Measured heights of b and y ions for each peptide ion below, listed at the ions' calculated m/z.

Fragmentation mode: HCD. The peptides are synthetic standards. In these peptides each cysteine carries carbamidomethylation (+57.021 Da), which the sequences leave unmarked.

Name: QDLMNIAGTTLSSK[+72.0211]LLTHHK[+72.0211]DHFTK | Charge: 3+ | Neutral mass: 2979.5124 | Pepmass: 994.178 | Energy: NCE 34
mz	rel. int.	label
147.113	12	y1
244.093	66	b2
248.160	8	y2
357.177	100	b3
395.229	17	y3
488.217	9	b4
532.288	53	y4
602.260	16	b5
647.315	14	y5
668.344	23	y10^2+
847.431	33	y6
868.460	17	y13^2+
911.976	16	y14^2+
944.451	23	b9
968.518	7	y15^2+
984.490	42	y7
1019.042	15	y16^2+
1069.566	11	y17^2+
1098.076	48	y18^2+
1121.549	22	y8
1133.595	82	y19^2+
1190.137	16	y20^2+
1222.596	29	y9
1247.158	28	y21^2+
1312.679	16	y22^2+
1335.680	25	y10
1448.765	25	y11
1648.881	8	y12
1735.913	20	y13
1822.945	20	y14

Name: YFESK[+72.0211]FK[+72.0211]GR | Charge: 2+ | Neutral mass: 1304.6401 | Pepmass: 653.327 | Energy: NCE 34
mz	rel. int.	label
175.119	45	y1
232.140	19	y2
311.139	26	b2
432.257	15	y3
537.761	6	b7^2+
579.325	47	y4
779.441	19	y5
866.473	84	y6
995.516	100	y7
1142.584	18	y8

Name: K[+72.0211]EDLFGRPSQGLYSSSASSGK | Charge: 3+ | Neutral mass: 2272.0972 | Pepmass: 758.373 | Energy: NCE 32
mz	rel. int.	label
147.113	17	y1
204.134	25	y2
291.166	24	y3
312.153	33	y7^2+
330.166	47	b2
378.198	16	y4
437.201	1	y9^2+
445.193	70	b3
449.235	4	y5
536.267	5	y6
558.277	26	b4
615.809	5	b10^2+
623.299	20	y7
644.320	7	b11^2+
678.326	2	y14^2+
700.862	7	b12^2+
710.332	37	y8
756.376	3	y15^2+
784.887	53	y16^2+
858.421	29	y17^2+
873.395	53	y9
914.963	25	y18^2+
918.468	12	b7
972.477	100	y19^2+
986.479	1	y10
1036.998	39	y20^2+
1043.500	12	y11
1102.553	4	b9
1171.559	1	y12
1230.611	1	b10
1287.633	3	b11
1355.644	11	y14
1715.835	1	y17

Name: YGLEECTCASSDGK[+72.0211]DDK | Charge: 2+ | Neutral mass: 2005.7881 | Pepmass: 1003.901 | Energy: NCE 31
mz	rel. int.	label
147.113	42	y1
221.092	56	b2
262.140	38	y2
334.176	78	b3
377.167	64	y3
463.219	44	b4
577.283	2	y4
592.261	52	b5
634.304	63	y5
749.331	13	y6
836.363	50	y7
923.395	100	y8
994.432	46	y9
1373.498	3	b12
1860.690	2	b16

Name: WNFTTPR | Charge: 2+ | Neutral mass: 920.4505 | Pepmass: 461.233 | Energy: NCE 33
mz	rel. int.	label
175.119	23	y1
272.172	36	y2
301.130	14	b2
373.219	25	y3
474.267	64	y4
621.336	94	y5
735.378	100	y6

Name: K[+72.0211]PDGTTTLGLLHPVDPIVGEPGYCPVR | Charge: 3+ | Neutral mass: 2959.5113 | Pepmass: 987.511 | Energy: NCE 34
mz	rel. int.	label
149.592	100	b2^2+
175.119	22	y1
298.176	8	b2
413.203	15	b3
653.854	8	b12^2+
943.473	10	b9
1056.557	8	b10
1169.641	9	b11
1306.700	9	b12

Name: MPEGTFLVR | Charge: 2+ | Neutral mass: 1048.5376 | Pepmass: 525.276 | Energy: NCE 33
mz	rel. int.	label
175.119	61	y1
229.101	4	b2
274.187	63	y2
358.143	11	b3
387.271	14	y3
459.756	94	y8^2+
534.340	13	y4
635.388	10	y5
692.409	84	y6
821.452	100	y7
918.504	85	y8

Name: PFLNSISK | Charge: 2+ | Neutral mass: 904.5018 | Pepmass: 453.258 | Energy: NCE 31
mz	rel. int.	label
147.113	100	y1
234.145	25	y2
245.128	34	b2
347.229	54	y3
358.213	11	b3
434.261	11	y4
472.255	6	b4
559.287	12	b5
661.388	28	y6
672.372	1	b6
759.404	1	b7
808.456	8	y7

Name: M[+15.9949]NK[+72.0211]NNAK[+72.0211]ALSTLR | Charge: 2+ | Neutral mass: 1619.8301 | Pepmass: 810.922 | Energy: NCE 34
mz	rel. int.	label
175.119	41	y1
262.086	15	b2
288.203	9	y2
389.251	14	y3
462.202	33	b3
476.283	46	y4
576.245	5	b4
589.367	36	y5
660.404	73	y6
761.325	7	b6
860.520	52	y7
931.557	47	y8
1032.478	9	b8
1045.600	49	y9
1159.643	100	y10
1359.759	27	y11
1473.802	8	y12

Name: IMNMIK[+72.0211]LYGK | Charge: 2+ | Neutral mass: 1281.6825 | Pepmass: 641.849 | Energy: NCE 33
mz	rel. int.	label
147.113	16	y1
204.134	42	y2
245.132	38	b2
359.175	71	b3
367.198	55	y3
480.282	55	y4
490.215	10	b4
680.398	73	y5
793.482	66	y6
924.522	37	y7
1038.565	100	y8
1169.606	27	y9

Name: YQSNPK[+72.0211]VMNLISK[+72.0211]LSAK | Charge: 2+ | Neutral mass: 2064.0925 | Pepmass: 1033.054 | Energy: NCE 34
mz	rel. int.	label
147.113	10	y1
218.150	12	y2
292.129	96	b2
305.182	38	y3
379.161	20	b3
418.266	32	y4
493.204	8	b4
590.257	9	b5
618.382	20	y5
705.414	72	y6
786.955	45	y13^2+
790.373	4	b6
818.498	35	y7
889.441	10	b7
931.582	23	y8
1045.625	39	y9
1176.666	100	y10
1275.734	67	y11
1475.850	15	y12
1572.903	68	y13
1686.946	5	y14
1773.978	11	y15

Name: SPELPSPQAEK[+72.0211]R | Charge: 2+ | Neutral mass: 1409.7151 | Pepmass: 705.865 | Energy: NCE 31
mz	rel. int.	label
175.119	11	y1
185.092	18	b2
314.135	63	b3
375.235	4	y2
400.717	10	y6^2+
427.219	13	b4
444.233	2	y7^2+
492.759	5	y8^2+
504.278	2	y3
524.271	1	b5
549.301	2	y9^2+
575.315	2	y4
662.349	8	y11^2+
800.426	10	y6
887.458	5	y7
907.452	3	b9
984.511	100	y8
1097.595	4	y9
1226.638	2	y10
1236.611	1	b11

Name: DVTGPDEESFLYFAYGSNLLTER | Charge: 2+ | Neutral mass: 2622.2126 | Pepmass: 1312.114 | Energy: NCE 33
mz	rel. int.	label
175.119	23	y1
215.103	8	b2
304.162	9	y2
316.150	4	b3
373.172	2	b4
405.209	25	y3
470.225	1	b5
518.293	18	y4
585.251	1	b6
631.377	8	y5
714.294	5	b7
745.420	10	y6
832.452	16	y7
843.337	5	b8
889.474	71	y8
930.369	3	b9
1052.537	70	y9
1077.437	4	b10
1123.574	86	y10
1190.521	4	b11
1270.643	100	y11
1353.584	2	b12
1433.706	97	y12
1546.790	42	y13
1693.858	16	y14
1780.891	26	y15
1909.933	7	y16

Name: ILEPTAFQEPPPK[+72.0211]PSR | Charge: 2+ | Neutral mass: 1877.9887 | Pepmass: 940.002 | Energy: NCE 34
mz	rel. int.	label
175.119	8	y1
227.175	10	b2
356.218	2	b3
359.204	10	y3
490.264	1	y8^2+
559.320	1	y4
625.356	2	b6
656.373	5	y5
753.425	12	y6
762.396	4	y13^2+
850.478	100	y7
900.483	1	b8
979.521	14	y8
1029.525	1	b9
1107.579	15	y9
1254.648	19	y10
1325.685	8	y11
1426.733	3	y12
1523.785	17	y13
1652.828	2	y14